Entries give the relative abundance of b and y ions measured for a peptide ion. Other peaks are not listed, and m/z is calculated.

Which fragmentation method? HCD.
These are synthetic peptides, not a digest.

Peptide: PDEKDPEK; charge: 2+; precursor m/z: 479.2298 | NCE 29
147.113 23 y1
213.087 27 b2
276.155 7 y2
342.130 10 b3
373.208 100 y3
406.177 3 b7++
430.703 6 y7++
470.225 24 b4
488.235 8 y4
585.251 59 b5
616.330 9 y5
745.373 26 y6
811.347 11 b7
860.400 40 y7

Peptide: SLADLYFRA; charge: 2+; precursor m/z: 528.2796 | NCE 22
201.123 52 b2
246.156 3 y2
272.160 14 b3
335.190 1 y5++
387.187 11 b4
393.224 12 y3
428.222 5 y7++
483.756 5 b8++
484.764 2 y8++
500.271 8 b5
556.288 33 y4
663.335 3 b6
669.372 17 y5
784.399 38 y6
855.436 100 y7

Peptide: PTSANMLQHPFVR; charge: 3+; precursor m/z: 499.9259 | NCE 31
175.119 12 y1
199.108 18 b2
259.658 6 y4++
274.187 3 y2
286.140 1 b3
328.187 8 y5++
357.177 1 b4
421.256 6 y3
448.759 5 y7++
471.220 10 b5
514.279 8 y8++
518.309 100 y4
571.300 11 y9++
602.260 9 b6
606.819 16 y10++
612.795 4 b11++
650.335 48 y11++
655.367 58 y5
700.859 45 y12++
715.344 2 b7
783.426 40 y6
843.403 4 b8
896.510 25 y7
1027.551 9 y8
1141.594 5 y9
1212.631 2 y10

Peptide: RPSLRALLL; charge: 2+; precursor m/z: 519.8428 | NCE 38
132.102 13 y1
245.186 16 y2
254.161 3 b2
305.693 22 b5++
341.211 7 b6++
397.753 13 b7++
441.792 5 y8++
454.295 24 b8++
585.408 3 y5
698.492 5 y6
785.524 17 y7
794.500 1 b7
882.577 100 y8

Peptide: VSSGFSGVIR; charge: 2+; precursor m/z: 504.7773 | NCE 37
175.119 25 y1
187.108 24 b2
288.203 7 y2
339.700 1 y6++
387.271 5 y3
444.293 26 y4
531.325 79 y5
622.283 1 b7
678.393 23 y6
735.415 49 y7
822.447 100 y8
909.479 79 y9

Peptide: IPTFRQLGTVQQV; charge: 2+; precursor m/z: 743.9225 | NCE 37
118.086 47 y1
211.144 45 b2
246.145 84 y2
312.192 16 b3
372.214 18 b6++
374.203 18 y3
457.266 11 b8++
459.260 8 b4
507.790 13 b9++
557.324 5 b10++
615.361 55 b5
621.354 8 b11++
631.341 5 y6
685.383 8 b12++
743.420 66 b6
744.425 21 y7
856.504 37 b7
913.525 39 b8
1014.573 100 b9
1028.585 13 y9
1113.641 95 b10
1175.653 16 y10
1241.700 89 b11
1276.701 37 y11
1373.754 29 y12

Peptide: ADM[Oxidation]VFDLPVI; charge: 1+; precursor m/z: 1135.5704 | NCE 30
328.223 45 y3
334.107 100 b3
433.175 59 b4
441.307 15 y4
580.244 18 b5
695.271 44 b6
808.355 22 b7

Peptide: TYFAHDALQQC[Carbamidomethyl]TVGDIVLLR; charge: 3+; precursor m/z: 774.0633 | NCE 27
175.119 6 y1
265.118 11 b2
288.203 5 y2
401.287 8 y3
500.355 14 y4
524.248 11 b9++
588.278 11 b10++
613.440 12 y5
668.293 6 b11++
728.466 9 y6
735.310 7 b6
785.488 100 y7
806.347 7 b7
854.375 4 b15++
884.556 30 y8
919.431 25 b8
985.604 37 y9
1028.536 6 y18++
1047.489 25 b9
1145.635 18 y10
1175.548 13 b10
1273.693 9 y11

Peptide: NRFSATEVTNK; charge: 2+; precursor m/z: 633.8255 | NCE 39
147.113 18 y1
261.156 22 y2
271.151 9 b2
339.172 3 b6++
362.203 13 y3
461.272 4 y4
576.289 7 b5
677.337 16 b6
806.379 100 b7
905.448 17 b8
1006.495 7 b9
1120.538 5 b10

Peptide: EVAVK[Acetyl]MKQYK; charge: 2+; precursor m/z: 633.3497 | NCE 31
147.113 24 y1
229.118 42 b2
300.155 46 b3
310.176 25 y2
399.224 8 b4
434.241 32 y6++
438.235 16 y3
483.776 35 y7++
519.294 97 y8++
566.330 30 y4
568.828 17 y9++
569.329 10 b5
697.370 57 y5
700.370 2 b6
867.476 100 y6
956.523 8 b8
966.544 47 y7
1037.581 88 y8
1119.587 6 b9

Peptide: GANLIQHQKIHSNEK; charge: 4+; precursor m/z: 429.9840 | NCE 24
129.066 14 b2
147.113 2 y1
243.109 4 b3
307.648 1 y5++
356.193 2 b4
374.200 1 y9+++
416.886 3 y10+++
454.581 25 y11+++
477.230 3 y4
492.267 32 y8++
530.290 100 y13+++
553.969 2 y14+++
560.797 10 y9++
614.289 3 y5
624.826 9 y10++
681.368 24 y11++
727.373 1 y6
737.910 1 y12++